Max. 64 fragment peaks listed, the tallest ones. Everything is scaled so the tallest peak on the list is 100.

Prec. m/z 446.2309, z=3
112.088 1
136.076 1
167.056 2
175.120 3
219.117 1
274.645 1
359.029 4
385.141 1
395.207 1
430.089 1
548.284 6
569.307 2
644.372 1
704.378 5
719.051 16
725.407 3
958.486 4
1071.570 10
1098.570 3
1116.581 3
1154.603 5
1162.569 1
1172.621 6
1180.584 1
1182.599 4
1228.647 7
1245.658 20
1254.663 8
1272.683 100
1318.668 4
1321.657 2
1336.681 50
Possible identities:
- M(ox)TIRDRPFER (90%)
PTMs: oxidation on M1
Calculated monoisotopic mass: 1335.6718 Da
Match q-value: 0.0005
Protein match: Syntenin-1 (SDCBP, O00560)
Organism: Homo sapiens
Ions assigned: 175.120 is y1 +R, 548.284 is y4 +PFE, 274.645 is y4^2+, 395.207 is b6^2+, 1162.569 is b9 +PFE, 958.486 is y7-NH3, 1071.570 is y8-NH3, 1172.621 is y9-NH3, 569.307 is b5-CH4SO, 725.407 is b6-CH4SO, 1098.570 is b9-CH4SO, 1336.681 is precursor, 112.088 is R-NH3 immonium

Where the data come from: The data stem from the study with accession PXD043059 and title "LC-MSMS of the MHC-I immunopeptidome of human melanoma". The origin of the sample is Homo sapiens. The sample: extract: MHC class I immunoprecipitated peptides. The samples were not digested with a protease. Instrument of acquisition: orbitrap.